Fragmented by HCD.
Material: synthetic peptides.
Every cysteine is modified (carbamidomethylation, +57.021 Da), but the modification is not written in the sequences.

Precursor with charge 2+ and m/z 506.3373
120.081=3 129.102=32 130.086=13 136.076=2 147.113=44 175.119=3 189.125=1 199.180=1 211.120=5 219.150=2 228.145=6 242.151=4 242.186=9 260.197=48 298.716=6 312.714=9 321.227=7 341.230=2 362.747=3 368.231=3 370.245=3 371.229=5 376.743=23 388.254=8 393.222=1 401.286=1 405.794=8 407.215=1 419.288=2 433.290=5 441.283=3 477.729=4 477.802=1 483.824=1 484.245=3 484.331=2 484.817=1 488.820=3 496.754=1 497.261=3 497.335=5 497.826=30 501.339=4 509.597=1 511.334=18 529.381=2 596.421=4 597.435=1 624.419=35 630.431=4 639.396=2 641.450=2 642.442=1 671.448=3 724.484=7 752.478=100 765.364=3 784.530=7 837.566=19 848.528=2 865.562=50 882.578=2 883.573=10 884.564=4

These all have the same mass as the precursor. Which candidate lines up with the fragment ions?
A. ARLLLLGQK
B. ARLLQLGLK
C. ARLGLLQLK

Choose C, ARLGLLQLK. In terms of matched b and y ions, the counts are 7 for A, 10 for B and 14 for C.

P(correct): 0.99
Fragment matches:
147.113 y1
260.197 y2
388.254 y3
501.339 y4
671.448 y6
784.530 y7
228.145 b2
341.230 b3
511.334 b5
624.419 b6
312.714 b6^2+
752.478 b7
376.743 b7^2+
865.562 b8
129.102 y1-18
130.086 y1-17
242.186 y2-18
370.245 y3-18
371.229 y3-17
211.120 b2-17
368.231 b7-17^2+
848.528 b8-17
596.421 a6
724.484 a7
837.566 a8
497.335 precursor-18^2+
497.826 precursor-17^2+
242.151 internal LQ